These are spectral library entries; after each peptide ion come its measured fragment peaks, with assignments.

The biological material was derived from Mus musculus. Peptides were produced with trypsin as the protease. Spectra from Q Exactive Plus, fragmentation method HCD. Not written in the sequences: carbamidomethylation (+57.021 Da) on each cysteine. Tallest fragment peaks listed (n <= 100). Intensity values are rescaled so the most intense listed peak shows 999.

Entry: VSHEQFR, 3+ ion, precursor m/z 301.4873
70.066:278
72.082:664 "imm. V"
74.061:35
83.061:27
84.045:97 "imm. E-H2O"
84.081:231
86.061:214
86.097:999
88.040:31
98.060:20
101.071:39 "imm. Q"
102.056:46 "imm. E"
102.092:129
110.072:95 "imm. H"
112.087:56 "imm. R-NH3"
114.055:27
115.087:27
116.071:40
120.081:120 "imm. F"
123.117:26
127.087:32
128.107:19
129.066:23
129.103:277
130.087:103
132.053:22
136.076:30
141.102:19
143.118:53
147.113:181
155.082:32
157.102:39
158.092:56 "y1-NH3"
166.062:21
166.086:33
169.097:36 "b2-H2O"
171.113:20
173.129:56
175.119:297 "y1"
183.113:54
185.092:24
185.165:23
186.123:30
187.108:36 "b2"
187.144:38
196.144:75
197.104:27
197.129:86
200.140:36
201.124:27
208.072:33
211.108:24
214.119:24
214.156:24
215.139:35
224.140:26
225.098:120
227.042:19
228.134:68
231.133:31
240.134:31
244.140:72
257.162:40
258.145:106
262.151:164
272.172:96
274.186:21
275.171:49
275.207:20
276.153:35
286.126:82
288.203:56
290.145:40 "y4++"
292.129:47
292.679:152
303.179:25
304.159:29
322.188:22 "y2"
345.223:20
358.678:61 "y5++"
361.220:164
373.256:21
374.240:59
375.237:31
388.290:21
389.242:32
401.213:23
402.194:40 "y6++"
403.232:20
416.258:71
450.245:45 "y3"
471.257:78
487.341:21
488.243:49
488.283:100
489.279:25
489.344:33
490.267:55
504.274:20
579.288:157 "y4"
Estimated confidence: near certain

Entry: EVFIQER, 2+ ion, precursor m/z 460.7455
69.070:33
70.066:309
72.081:506 "imm. V"
74.061:88
76.931:27
84.045:148 "imm. E-H2O"
84.081:230
86.097:999 "imm. L/I"
87.056:35
88.040:39
97.443:34
101.071:75 "imm. Q"
102.055:191 "a1"
104.053:42
110.072:136
112.087:55 "imm. R-NH3"
112.112:88
114.091:28
115.087:39
116.071:33
120.081:878 "imm. F"
127.050:32
129.066:29
129.102:244
130.086:82
136.076:138
138.091:30
141.102:44
143.118:29
145.097:43
147.113:154
155.081:52
155.117:28
156.102:42
157.097:33
158.092:107 "y1-NH3"
162.091:28
169.133:37
171.112:32
173.092:105
173.128:29
175.119:558 "y1"
183.113:378
187.107:29
197.128:59
201.087:60
201.123:896 "a2"
211.107:104 "b2-H2O"
215.138:29
219.149:43
226.118:34
226.154:27
229.118:213 "b2"
233.164:286 "int FI-CO"
240.134:29
242.149:30 "int IQ"
244.165:104
248.161:40
251.166:25
258.144:52
260.196:34
261.159:48 "int FI"
271.176:42
275.175:112
286.142:25
288.203:53
303.169:29
304.161:161 "y2"
308.678:23
310.183:30
328.195:26
345.224:754
347.228:26
358.174:59 "b3-H2O"
376.186:49 "b3"
383.212:28
389.216:26 "int FIQ"
391.193:30
397.181:41
414.206:57 "y3-H2O"
415.182:86
415.232:49
425.214:23
432.218:681 "y3"
442.238:44
443.223:395
476.268:26
510.267:22
528.277:28 "y4-NH3"
545.302:399 "y4"
557.296:28
561.298:67
562.303:85
632.374:49
673.327:27
676.324:39
690.342:34
691.341:106
692.370:542 "y5"
722.405:50
Estimated confidence: very likely

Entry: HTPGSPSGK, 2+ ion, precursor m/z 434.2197
60.589:28
69.925:28
70.066:100 "imm. P"
84.082:223 "imm. K-NH3"
86.097:58
89.896:27
97.443:147
97.450:96
98.985:297
110.065:47
110.072:999 "imm. H"
129.103:307 "y1-H2O"
130.087:69 "y1-NH3"
137.951:29
147.113:250 "y1"
166.098:98
166.849:25
175.120:109
186.123:34 "y2-H2O"
193.109:36
194.094:39
195.088:185
201.122:36
204.134:130 "y2"
210.951:43
211.119:204 "a2"
212.949:29
216.134:51
234.146:346
239.114:839 "b2"
270.144:38
283.882:29
321.177:222
371.241:396
388.220:254 "y4"
416.254:56
425.216:203 "precursor-H2O++"
462.212:36 "b5-H2O"
475.255:42 "y5"
611.313:100 "y7-H2O"
629.327:691 "y7"
703.297:39
730.364:49
740.360:41
805.048:29
Estimated confidence: near certain

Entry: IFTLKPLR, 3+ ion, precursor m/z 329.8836
69.071:61
70.066:87 "imm. P"
72.082:37
84.081:114 "imm. K-NH3"
86.092:19
86.097:999 "imm. L/I"
86.102:20
91.055:36
97.065:91
97.446:57
98.985:122
99.044:36
101.060:35
101.071:18
102.055:14
103.040:19
109.065:35
110.072:19
111.044:39
111.081:128
112.112:66
113.060:179
115.076:44
120.081:286 "imm. F"
121.101:19
123.081:109
123.116:14
125.060:40
125.096:60
128.107:44
129.092:15
129.102:345
133.101:16
135.117:32
136.075:17
137.059:13
137.096:17
139.075:64
139.112:18
141.091:40
151.111:17
153.091:84
155.070:14
157.084:40
158.093:14 "y1-NH3"
165.091:33
167.070:31
167.106:62
169.086:93
169.122:50
170.060:14
171.101:102
175.119:182 "y1"
176.107:60
179.106:37
181.085:17
183.063:14
183.101:87
185.080:74
187.110:20
187.144:129
189.163:18
191.143:35
204.102:54
205.122:16
209.153:60
221.129:80
225.111:13
225.196:37
231.113:56
233.165:64 "a2"
235.133:16
242.186:31
247.133:18
249.123:50
249.147:14
251.164:15
255.121:65
261.160:17 "b2"
265.143:44
267.123:16
276.165:15
277.143:34
283.152:13
288.202:15 "y2"
293.139:37
295.122:14
295.154:65
311.147:14
313.163:42
344.196:14 "b3-H2O"
364.245:20 "y6++"
368.229:15 "y3-NH3"
369.237:15
385.255:357 "y3"
405.212:59
438.281:37
513.351:203 "y4"
626.431:137 "y5"
727.479:19 "y6"
Estimated confidence: near certain

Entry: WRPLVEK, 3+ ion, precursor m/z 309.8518
69.070:27
70.066:350 "imm. P"
72.081:999 "imm. V"
72.085:13
74.007:13
74.061:35 "y1++"
84.045:101 "imm. E-H2O"
84.081:552 "imm. K-NH3"
85.065:14
86.097:794 "imm. L/I"
89.060:30
97.448:40
101.107:38 "imm. K"
102.055:165 "imm. E"
104.053:105
109.065:13
110.071:71
112.087:44 "imm. R-NH3"
113.071:14
115.076:15
117.091:15
120.081:152
123.080:45
128.107:22
129.092:16
129.102:555 "y1-H2O"
130.065:110
130.086:296 "y1-NH3"
132.081:254
136.076:116
147.113:455 "y1"
147.124:14
153.065:15
157.097:62
157.108:45
159.091:120 "imm. W"
161.074:14
163.584:61 "b2-NH3++"
169.582:49
170.060:652
173.095:13
175.119:132
183.149:62
185.165:23
186.087:15
189.069:25
195.112:13
197.103:13
197.128:13
199.086:13
199.180:44
201.123:41
211.144:58
215.138:62
217.136:31
230.113:14
240.134:70
243.132:28
251.087:16
251.163:14
254.160:15
254.654:33
258.145:147 "y2-H2O"
260.196:27
263.117:31
276.155:58 "y2"
288.203:50
292.117:28
292.157:52
293.151:13
294.180:38
312.175:61
315.167:13
322.188:14
326.159:93 "b2-NH3"
326.192:16
332.192:90
339.249:14
343.186:59 "b2"
359.238:15
361.241:26
367.244:49 "int RPL"
371.234:90 "y6++"
375.229:106 "y3"
422.250:14
438.319:52
463.232:85
466.313:76 "int RPLV"
488.319:52
503.228:13
507.293:26
510.255:76
520.254:399
521.324:15
525.329:28 "a4"
531.319:26
553.326:47 "b4"
567.360:53
595.355:96
613.367:14
Estimated confidence: very likely